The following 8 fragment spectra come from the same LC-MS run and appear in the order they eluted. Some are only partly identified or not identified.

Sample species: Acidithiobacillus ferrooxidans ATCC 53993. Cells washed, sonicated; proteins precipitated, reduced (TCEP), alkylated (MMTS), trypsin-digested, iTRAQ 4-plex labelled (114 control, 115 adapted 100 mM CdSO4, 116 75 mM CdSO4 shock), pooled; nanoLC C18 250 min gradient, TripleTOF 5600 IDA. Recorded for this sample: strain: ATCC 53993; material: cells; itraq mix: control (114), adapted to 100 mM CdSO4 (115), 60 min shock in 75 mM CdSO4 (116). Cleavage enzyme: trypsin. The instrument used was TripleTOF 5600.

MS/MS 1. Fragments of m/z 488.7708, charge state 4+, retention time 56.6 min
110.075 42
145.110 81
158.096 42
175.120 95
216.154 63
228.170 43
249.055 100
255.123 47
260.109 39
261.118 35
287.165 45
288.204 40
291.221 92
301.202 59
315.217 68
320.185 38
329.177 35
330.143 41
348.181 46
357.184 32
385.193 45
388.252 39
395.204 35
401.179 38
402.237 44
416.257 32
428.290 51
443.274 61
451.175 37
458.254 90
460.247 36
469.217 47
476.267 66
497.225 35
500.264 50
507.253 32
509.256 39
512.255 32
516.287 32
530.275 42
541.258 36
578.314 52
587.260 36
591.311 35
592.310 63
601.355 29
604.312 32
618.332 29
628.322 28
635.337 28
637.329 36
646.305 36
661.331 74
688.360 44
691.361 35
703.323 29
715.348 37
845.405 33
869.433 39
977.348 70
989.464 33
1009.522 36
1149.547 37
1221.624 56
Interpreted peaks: no ion series assigned
Top candidate: none found
Observed mass: 1951.054 Da

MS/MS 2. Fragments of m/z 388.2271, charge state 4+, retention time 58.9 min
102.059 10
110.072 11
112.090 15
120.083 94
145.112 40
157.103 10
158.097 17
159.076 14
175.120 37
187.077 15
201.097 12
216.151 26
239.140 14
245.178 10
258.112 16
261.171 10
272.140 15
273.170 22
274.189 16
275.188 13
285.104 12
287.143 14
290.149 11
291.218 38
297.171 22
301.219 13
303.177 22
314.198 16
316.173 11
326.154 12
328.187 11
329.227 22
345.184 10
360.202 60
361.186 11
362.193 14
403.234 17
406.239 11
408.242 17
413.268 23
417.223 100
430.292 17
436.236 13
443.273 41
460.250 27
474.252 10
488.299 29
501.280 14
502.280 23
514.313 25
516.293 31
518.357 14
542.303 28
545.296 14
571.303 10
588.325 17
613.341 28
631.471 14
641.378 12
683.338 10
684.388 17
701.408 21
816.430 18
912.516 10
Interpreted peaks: no ion series assigned
Top candidate: no reliable match
Observed mass: 1548.879 Da

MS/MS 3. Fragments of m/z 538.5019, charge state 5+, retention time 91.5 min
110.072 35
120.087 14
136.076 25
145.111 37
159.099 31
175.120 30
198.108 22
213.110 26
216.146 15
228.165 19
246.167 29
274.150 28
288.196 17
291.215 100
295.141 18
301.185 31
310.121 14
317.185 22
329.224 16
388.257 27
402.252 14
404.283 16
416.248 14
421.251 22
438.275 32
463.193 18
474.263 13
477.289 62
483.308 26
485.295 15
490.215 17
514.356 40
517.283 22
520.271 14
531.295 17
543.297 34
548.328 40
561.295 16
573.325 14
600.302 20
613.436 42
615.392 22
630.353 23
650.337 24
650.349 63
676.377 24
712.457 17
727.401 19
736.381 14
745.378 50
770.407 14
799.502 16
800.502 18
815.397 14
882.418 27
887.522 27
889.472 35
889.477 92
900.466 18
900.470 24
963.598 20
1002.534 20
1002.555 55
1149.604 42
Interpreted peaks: no ion series assigned
Top candidate: unidentified
Observed mass: 2687.473 Da

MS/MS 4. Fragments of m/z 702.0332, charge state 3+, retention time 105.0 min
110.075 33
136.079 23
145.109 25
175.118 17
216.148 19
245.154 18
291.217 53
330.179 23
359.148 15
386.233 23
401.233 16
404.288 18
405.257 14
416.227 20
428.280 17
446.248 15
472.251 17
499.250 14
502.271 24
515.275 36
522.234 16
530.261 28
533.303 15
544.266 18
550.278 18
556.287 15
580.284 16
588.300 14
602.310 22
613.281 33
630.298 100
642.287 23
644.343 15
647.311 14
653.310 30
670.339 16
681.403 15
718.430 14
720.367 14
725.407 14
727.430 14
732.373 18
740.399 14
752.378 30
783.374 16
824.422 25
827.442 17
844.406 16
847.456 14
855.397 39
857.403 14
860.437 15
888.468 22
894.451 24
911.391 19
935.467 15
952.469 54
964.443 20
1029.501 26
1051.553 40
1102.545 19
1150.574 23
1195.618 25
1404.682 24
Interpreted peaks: 175.118 is y1 +R, 653.310 is y5, 752.378 is y6 +V, 952.469 is y8 +SL, 1051.553 is y9 +V, 401.233 is b3 +(+144.10)-GQA, 515.275 is b4 +N, 630.298 is b5 +D, 855.397 is b7 +PQ, 522.234 is y4-NH3, 847.456 is y7-H2O, 935.467 is y8-NH3, 613.281 is b5-NH3, 136.079 is Y immonium, 145.109 is whole tag
Top candidate: (+144.10)-GQANDPQVVVSLVNNYSR
Conf.: 90%
Could also be: none found
Formula: C87[13C]3H146N27[15N]O30
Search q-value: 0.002
Observed mass: 2103.078 Da

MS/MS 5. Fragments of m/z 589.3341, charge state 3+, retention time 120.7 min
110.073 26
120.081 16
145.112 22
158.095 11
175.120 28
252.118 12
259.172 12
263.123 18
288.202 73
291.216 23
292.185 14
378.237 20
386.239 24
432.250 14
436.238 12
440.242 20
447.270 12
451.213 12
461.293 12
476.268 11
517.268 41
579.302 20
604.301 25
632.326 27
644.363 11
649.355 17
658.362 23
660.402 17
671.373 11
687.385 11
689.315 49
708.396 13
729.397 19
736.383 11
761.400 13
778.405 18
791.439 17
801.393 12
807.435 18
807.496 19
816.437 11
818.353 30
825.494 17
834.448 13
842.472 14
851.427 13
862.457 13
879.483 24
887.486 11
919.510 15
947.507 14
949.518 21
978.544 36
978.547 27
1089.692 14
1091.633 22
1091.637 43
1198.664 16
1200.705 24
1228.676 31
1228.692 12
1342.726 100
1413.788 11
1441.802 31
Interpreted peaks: no ion series assigned
Top candidate: unidentified
Observed mass: 1764.980 Da

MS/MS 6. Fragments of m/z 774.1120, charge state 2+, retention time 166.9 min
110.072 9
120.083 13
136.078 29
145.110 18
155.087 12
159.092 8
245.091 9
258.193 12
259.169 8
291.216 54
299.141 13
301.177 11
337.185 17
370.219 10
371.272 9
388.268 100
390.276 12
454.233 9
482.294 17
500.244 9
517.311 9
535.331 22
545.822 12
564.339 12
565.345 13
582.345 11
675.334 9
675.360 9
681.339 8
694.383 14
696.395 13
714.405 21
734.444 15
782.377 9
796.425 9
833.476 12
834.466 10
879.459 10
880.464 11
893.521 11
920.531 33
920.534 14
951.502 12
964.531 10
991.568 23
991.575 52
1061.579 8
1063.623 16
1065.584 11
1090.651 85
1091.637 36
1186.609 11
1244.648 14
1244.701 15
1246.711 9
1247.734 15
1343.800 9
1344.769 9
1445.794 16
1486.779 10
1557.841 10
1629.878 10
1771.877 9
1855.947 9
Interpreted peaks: no ion series assigned
Top candidate: no reliable match
Observed mass: 1546.209 Da

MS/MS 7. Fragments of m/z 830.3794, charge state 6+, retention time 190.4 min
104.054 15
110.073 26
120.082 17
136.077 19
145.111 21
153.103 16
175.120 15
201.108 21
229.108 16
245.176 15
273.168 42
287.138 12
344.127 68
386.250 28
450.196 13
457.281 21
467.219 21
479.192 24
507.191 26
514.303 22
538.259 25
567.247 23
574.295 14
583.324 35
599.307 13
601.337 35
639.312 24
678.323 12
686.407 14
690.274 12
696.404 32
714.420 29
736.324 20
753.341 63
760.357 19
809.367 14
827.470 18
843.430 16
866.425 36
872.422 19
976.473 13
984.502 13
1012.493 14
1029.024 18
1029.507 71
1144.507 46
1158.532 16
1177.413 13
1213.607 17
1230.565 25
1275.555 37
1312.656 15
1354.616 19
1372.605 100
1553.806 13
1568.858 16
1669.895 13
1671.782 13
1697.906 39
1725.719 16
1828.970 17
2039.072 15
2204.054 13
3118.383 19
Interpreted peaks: no ion series assigned
Top candidate: no peptide assigned
Observed mass: 4976.233 Da

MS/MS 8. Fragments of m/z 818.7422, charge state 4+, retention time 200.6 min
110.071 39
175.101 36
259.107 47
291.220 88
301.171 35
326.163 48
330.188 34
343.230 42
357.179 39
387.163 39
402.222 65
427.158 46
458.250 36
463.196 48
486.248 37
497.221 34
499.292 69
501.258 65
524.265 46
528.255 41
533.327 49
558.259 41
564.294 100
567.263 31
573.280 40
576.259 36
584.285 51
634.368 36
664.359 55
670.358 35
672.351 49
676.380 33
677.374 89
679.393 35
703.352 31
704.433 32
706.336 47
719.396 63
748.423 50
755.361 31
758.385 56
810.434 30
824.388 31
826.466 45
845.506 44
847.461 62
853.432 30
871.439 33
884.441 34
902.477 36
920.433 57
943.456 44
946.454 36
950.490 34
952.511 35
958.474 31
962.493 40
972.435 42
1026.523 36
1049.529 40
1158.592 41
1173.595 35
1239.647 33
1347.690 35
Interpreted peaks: no ion series assigned
Top candidate: unidentified
Observed mass: 3270.940 Da